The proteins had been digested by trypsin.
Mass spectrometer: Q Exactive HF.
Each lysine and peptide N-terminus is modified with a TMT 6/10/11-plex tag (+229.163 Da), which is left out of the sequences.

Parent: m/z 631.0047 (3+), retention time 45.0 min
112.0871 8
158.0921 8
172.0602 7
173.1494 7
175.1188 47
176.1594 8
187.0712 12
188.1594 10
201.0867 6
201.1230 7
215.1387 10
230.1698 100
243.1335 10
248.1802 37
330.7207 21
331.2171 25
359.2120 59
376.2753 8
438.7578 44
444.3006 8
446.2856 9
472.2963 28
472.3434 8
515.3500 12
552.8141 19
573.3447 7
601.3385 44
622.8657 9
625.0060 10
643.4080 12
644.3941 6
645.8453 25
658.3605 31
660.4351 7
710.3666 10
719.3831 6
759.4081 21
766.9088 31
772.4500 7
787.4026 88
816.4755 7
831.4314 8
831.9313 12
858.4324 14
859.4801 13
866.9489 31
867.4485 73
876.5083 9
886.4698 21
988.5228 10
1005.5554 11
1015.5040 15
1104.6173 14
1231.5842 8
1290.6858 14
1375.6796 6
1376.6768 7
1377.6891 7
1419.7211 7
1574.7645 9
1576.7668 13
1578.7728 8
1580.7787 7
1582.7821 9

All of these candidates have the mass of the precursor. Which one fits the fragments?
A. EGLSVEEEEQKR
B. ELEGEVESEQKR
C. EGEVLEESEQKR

Candidate B. Count of matched b and y ions: 6 for A, 21 for B and 11 for C.

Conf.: 99%
Ion assignments: 175.12 (y1) | 660.44 (y3) | 330.72 (y3 2+) | 876.51 (y5) | 438.76 (y5 2+) | 1005.56 (y6) | 1104.62 (y7) | 552.81 (y7 2+) | 1290.69 (y9) | 645.85 (y9 2+) | 1419.72 (y10) | 710.37 (y10 2+) | 766.91 (y11 2+) | 359.21 (b1) | 472.30 (b2) | 601.34 (b3) | 658.36 (b4) | 787.40 (b5) | 886.47 (b6) | 1015.50 (b7) | 1231.58 (b9) | 158.09 (y1-NH3) | 515.35 (y2-NH3) | 643.41 (y3-NH3) | 772.45 (y4-NH3) | 859.48 (y5-NH3) | 988.52 (y6-NH3) | 331.22 (a1) | 444.30 (a2) | 573.34 (a3) | 759.41 (a5) | 625.01 (precursor-H2O 3+) | 187.07 (internal-EG) | 215.14 (internal-LE-CO) | 243.13 (internal-LE) | 112.09 (Imm-R-NH3) | 230.17 (intact tag)